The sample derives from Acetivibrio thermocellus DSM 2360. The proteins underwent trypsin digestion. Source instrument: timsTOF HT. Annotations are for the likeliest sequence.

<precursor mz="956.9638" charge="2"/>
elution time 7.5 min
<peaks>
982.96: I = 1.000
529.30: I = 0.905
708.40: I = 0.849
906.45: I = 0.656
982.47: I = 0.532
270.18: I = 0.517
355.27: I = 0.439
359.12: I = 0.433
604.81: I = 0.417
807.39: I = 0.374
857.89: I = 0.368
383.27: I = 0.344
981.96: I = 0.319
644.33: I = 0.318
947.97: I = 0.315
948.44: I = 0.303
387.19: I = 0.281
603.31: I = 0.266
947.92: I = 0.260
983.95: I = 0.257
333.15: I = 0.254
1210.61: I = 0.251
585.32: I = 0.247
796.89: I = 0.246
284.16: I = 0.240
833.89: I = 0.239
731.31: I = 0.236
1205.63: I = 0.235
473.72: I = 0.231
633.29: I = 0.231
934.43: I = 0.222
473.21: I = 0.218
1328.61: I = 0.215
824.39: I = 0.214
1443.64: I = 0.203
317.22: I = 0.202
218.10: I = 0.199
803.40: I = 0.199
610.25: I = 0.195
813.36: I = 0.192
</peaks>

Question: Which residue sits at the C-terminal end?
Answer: Residue: lysine (K).

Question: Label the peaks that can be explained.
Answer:
* 317.22 = y_3
* 529.30 = y_5
* 644.33 = y_6
* 807.39 = y_7
* 906.45 = y_8
* 1328.61 = y_12
* 1443.64 = y_13
* 857.89 = y_16 2+
* 270.18 = b_3
* 383.27 = b_4
* 585.32 = b_6
* 813.36 = y_15-H2O 2+
* 355.27 = a_4
* 947.97 = precursor-H2O 2+
* 948.44 = precursor-NH3 2+

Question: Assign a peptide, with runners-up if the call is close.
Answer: VVALSDSN[Deamidated]GYVYDPDGIK
Confidence: probable, 95%
Also possible: none

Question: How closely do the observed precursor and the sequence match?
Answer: By calculation the m/z is 956.9624, which means an error of +1.5 ppm.

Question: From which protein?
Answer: Glutamate dehydrogenase (Cthe_0374, A3DCD3), residues 256 to 273.

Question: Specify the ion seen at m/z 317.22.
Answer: The ion at m/z 317.22 is y_3, corresponding to the last 3 residues (GIK), charge 1+.

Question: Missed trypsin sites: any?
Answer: Missed cleavages: none.